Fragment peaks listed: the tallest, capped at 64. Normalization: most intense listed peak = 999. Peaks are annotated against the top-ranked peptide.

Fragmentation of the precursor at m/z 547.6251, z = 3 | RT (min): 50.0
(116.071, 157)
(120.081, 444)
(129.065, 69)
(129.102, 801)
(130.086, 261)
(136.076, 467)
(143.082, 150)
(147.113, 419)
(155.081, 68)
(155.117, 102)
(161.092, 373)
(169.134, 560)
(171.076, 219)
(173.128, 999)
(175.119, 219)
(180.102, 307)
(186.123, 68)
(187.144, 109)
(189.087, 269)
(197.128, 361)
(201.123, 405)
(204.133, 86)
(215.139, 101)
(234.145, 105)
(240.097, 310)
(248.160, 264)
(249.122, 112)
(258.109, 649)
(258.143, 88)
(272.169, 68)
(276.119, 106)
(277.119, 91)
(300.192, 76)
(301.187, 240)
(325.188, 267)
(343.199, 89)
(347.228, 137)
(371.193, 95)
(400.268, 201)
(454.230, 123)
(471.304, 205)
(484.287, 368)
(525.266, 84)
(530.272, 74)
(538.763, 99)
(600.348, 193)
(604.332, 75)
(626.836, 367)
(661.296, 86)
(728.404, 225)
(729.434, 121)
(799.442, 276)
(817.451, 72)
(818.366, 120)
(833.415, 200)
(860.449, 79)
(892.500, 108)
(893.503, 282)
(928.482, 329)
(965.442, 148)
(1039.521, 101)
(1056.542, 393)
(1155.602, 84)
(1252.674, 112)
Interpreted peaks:
- 129.102: y1-H2O+
- 130.086: y1-NH3+
- 147.113: y1+
- 161.092: a2+
- 171.076: b2-H2O+
- 189.087: b2+
- 258.109: b3-H2O+
- 276.119: b3+
- 325.188: internal-PVQ
- 371.193: b4-H2O+
- 400.268: y3+
- 454.230: internal-PVQE
- 471.304: y4+
- 525.266: internal-PVQEA
- 600.348: y5+
- 626.836: y11++
- 728.404: y6+
- 799.442: y7+
- 928.482: y8+
- 1039.521: y9-NH3+
- 1056.542: y9+
- 1155.602: y10+
- 1252.674: y11+
Best candidate: TSSIPVQEAQEAPRK (high, 99%)
Modified residues: none
Calculated mass: 1639.8529 Da
Precursor error: +0.3 ppm
Explained intensity: 43%
Backbone bonds with an ion: 12 of 14
Protein match: Uncharacterized protein C6orf132 (C6orf132, Q5T0Z8)
Position in protein: 312-326
Measured neutral mass: 1639.853 Da
Order not fixed by the main ion series: T1-S2, P13-R14

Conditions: The sample was obtained from Homo sapiens. Protease: trypsin. The method of fragmentation was HCD.